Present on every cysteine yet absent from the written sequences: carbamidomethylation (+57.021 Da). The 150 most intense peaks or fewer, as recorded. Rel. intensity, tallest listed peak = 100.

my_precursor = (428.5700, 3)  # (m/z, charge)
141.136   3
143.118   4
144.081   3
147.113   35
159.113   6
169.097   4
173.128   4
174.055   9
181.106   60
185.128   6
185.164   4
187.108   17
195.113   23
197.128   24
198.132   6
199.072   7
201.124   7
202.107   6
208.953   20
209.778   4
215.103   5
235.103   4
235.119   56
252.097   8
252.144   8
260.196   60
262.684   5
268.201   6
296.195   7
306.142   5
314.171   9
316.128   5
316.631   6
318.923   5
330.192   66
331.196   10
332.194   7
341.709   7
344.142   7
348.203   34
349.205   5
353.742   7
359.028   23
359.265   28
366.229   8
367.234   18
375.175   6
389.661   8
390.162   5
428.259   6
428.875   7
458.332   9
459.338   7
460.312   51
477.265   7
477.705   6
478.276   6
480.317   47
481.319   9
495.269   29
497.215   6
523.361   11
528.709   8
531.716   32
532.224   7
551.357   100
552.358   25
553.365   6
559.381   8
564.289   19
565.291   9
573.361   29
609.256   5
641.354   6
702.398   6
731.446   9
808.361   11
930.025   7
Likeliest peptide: HPLFSEDVVLK (firm, 99%)
Molecular formula: C60H94N14O17; Calculated mass: 1282.6921 Da; Precursor error: -3.1 ppm; Matched intensity: 37%; Backbone bonds with an ion: 9 of 10; Protein match: Sorting nexin-8 (SNX8, Q9Y5X2); Organism: Homo sapiens; Neutral mass: 1282.688 Da; Order not shown by the fragments: H1-P2
Explained peaks:
147.113,y1 +K
260.196,y2 +L
359.265,y3 +V
458.332,y4 +V
573.361,y5 +D
702.398,y6 +E
235.119,b2 +HP
348.203,b3 +L
495.269,b4 +F
330.192,b3-18
477.265,b4-18
564.289,b5-18
808.361,b7-18
314.171,internal DVV
344.142,internal EDV
331.196,b3-18 13C
349.205,b3 13C
565.291,b5-18 13C

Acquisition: organism=Homo sapiens. Conditions of this sample: strain: U2OS; material: whole cell lysate; method: SILAC (light vs heavy arginine), Q Exactive Top10 DDA. Proteolysis was carried out with trypsin. Fragment ions were generated by HCD.